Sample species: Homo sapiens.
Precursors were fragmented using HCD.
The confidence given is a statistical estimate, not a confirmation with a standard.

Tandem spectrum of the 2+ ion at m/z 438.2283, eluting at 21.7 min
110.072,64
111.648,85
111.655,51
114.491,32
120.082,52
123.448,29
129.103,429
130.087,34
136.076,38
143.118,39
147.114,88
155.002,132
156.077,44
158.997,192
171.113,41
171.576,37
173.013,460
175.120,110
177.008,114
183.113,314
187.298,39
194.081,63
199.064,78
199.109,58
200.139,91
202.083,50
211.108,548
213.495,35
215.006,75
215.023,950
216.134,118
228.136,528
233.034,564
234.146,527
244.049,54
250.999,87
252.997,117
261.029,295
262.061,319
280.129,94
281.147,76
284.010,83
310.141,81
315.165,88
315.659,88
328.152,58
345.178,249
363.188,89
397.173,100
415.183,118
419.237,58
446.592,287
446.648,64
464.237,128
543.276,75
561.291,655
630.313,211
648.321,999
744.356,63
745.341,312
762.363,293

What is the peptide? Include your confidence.
#1 LNSPTESK 99%

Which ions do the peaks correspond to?
y1	147.11
y2	234.15
y3	363.19
y4	464.24
y5	561.29
y5++	281.15
y6	648.32
y7	762.36
b2	228.14
b3	315.17
y1-H2O	129.10
y1-NH3	130.09
y2-H2O	216.13
y3-H2O	345.18
y5-H2O	543.28
y6-H2O	630.31
y6-H2O++	315.66
y7-H2O	744.36
y7-NH3	745.34
b2-NH3	211.11
a2	200.14
internal PT-CO	171.11
internal PT	199.11
internal NS	202.08
internal PTE-H2O	310.14
internal PTE	328.15
internal SPTE	415.18

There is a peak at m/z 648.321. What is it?
mz=648.321; ion=y6; description=the last 6 residues (SPTESK), charge 1+

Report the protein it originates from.
Disabled homolog 2 (DAB2, P98082), residues 225 to 232.